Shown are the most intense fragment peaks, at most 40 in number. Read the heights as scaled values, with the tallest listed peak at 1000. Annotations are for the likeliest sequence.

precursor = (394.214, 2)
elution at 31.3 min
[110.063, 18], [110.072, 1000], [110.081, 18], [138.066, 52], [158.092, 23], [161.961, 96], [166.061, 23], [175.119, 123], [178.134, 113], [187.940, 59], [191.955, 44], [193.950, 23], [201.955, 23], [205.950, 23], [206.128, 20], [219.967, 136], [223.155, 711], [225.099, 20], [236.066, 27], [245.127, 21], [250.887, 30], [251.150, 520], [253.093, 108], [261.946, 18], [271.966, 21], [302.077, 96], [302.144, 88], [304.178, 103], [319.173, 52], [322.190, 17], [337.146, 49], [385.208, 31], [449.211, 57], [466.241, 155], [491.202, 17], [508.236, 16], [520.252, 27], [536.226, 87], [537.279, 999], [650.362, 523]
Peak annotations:
- immonium H, 110.07
- y5, 537.28
- a2, 223.16
- y6, 650.36
- b2, 251.15
- y4, 466.24
- y1, 175.12
- b3-H2O, 304.18
- y3-NH3, 302.14
- y4-NH3, 449.21
- y3, 319.17
- prec-H2O++, 385.21
- y5-NH3, 520.25
- y1-NH3, 158.09
- y2-NH3, 245.13
- b3, 322.19
Putative IDs:
1. HLAFGSR - very strong, 99%
Molecular formula: C35H54N12O9 | Theoretical neutral mass: 786.4137 Da | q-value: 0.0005 | Observed mass: 786.413 Da

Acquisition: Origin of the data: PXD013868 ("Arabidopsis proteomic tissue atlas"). The sample was obtained from Arabidopsis thaliana. Experimental condition: strain: Columbia-0; genotype: wild type. Proteins were subjected to digestion with trypsin. Instrument used: Q Exactive HF. Fragmentation used: HCD.